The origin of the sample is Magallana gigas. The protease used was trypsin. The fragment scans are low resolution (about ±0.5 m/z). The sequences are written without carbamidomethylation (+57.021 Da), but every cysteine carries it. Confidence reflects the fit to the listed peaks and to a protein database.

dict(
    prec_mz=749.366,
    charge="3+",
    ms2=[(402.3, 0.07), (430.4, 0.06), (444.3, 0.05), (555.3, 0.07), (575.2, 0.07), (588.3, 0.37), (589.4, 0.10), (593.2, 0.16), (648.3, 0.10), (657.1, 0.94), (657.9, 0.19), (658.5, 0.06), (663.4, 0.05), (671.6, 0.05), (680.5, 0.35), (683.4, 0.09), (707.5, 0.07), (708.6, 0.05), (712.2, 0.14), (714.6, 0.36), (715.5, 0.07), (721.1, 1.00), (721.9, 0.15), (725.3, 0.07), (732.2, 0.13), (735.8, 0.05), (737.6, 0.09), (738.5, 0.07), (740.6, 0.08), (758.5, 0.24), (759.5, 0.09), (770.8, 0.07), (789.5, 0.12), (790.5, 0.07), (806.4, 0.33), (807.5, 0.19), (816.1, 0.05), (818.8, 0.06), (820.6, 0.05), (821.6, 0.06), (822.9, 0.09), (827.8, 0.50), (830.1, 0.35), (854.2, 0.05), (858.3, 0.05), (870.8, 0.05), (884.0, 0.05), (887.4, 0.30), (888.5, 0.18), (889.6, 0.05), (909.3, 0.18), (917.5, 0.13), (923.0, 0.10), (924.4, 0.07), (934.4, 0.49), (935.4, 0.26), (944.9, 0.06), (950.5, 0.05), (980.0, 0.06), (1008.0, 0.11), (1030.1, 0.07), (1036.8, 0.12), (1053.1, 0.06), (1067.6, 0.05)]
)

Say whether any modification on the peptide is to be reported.
No reportable modification.

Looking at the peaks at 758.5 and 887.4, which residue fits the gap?
Gap 128.9: glutamate (E), residue mass 129.0.

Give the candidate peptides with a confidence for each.
AADTAYNVQPDNVEGIWNLR [0.99]

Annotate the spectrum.
402.3  y3
588.3  y4
758.5  y6
887.4  y7
657.1  y11++
721.1  y12++
827.8  y14++
909.3  y15++
593.2  b6
806.4  b8
934.4  b9
680.5  b13++
830.1  b16++
923.0  b17++
980.0  b18++
1036.8  b19++
683.4  y5-H2O
575.2  b6-H2O
917.5  b9-NH3
735.8  b14-H2O++
589.4  y4 M+1
759.5  y6 M+1
807.5  b8 M+1
888.5  y7 M+1
935.4  b9 M+1

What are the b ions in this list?
b6, b8, b9, b13, b16, b17, b18 and b19.